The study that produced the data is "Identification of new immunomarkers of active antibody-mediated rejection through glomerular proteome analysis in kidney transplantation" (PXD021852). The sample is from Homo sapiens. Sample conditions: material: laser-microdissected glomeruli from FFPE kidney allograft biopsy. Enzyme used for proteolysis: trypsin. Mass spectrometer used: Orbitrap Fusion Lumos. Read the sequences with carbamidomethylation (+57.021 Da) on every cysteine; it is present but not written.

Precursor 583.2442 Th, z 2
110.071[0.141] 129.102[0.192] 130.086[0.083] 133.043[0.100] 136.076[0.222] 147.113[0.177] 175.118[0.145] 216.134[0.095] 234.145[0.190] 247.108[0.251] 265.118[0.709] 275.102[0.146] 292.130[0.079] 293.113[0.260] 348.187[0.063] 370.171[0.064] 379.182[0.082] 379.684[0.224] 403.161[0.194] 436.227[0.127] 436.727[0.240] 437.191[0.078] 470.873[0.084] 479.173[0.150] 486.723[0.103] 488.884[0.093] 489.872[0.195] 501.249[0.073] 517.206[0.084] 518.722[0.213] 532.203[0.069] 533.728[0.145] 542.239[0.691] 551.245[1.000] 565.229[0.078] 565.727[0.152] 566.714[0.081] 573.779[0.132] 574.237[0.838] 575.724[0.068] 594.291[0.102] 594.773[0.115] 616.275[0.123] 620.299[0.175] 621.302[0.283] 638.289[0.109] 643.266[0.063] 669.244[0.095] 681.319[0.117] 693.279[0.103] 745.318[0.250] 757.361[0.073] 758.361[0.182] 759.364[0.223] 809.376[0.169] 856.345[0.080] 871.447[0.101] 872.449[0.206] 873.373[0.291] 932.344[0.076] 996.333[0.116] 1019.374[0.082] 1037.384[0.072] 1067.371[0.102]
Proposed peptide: EYQEVM(+15.99)NSK + a sodium ion in place of a proton (+21.982 Da) (site open) (prob. 90%)
Neutral mass: 1164.474 Da
Marked peaks: prec-64^2 551.245 | prec-18^2 574.237 | a2 265.118 | y7 873.373 | b2 293.113 | y6 745.318 | immonium Y 136.076 | y8^2 518.722 | b3-18 403.161 | y1-18 129.102 | y2 234.145 | y1 147.113 | y7-64 809.376 | b2-18 275.102 | y6-64 681.319 | y8-64^2 486.723 | y5 594.291 | y2-18 216.134 | y1-17 130.086 | b8 1019.374 | y7-17 856.345 | y7^2 437.191 | b7 932.344 | y3 348.187